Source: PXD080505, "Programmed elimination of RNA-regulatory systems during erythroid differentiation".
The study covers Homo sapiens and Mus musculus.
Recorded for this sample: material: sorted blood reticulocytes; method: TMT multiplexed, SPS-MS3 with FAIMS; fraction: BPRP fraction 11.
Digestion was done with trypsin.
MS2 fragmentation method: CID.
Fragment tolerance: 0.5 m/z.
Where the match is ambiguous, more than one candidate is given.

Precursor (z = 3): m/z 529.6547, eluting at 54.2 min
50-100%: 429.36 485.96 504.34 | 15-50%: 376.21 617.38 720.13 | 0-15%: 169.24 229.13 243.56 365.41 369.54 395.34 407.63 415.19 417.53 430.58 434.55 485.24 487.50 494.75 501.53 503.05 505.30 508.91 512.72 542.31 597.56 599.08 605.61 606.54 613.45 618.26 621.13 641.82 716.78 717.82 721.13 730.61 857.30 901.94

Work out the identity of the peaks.
y1+ at 376.21; b5++ at 429.36; y5++ at 434.55; b6++ at 485.96; y2+ at 504.34; y2+ iso1 at 505.30; b7++ at 542.31; b8++ at 606.54; y3+ at 617.38; y3+ iso1 at 618.26; b3+ at 621.13; b4+ at 720.13; b4+ iso1 at 721.13; y4+ at 730.61; b5+ at 857.30

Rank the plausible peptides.
* [+229.1629]-YPMVHLLQK[+229.1629]	0.99

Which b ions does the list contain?
b3, b4, b5, b6, b7 and b8.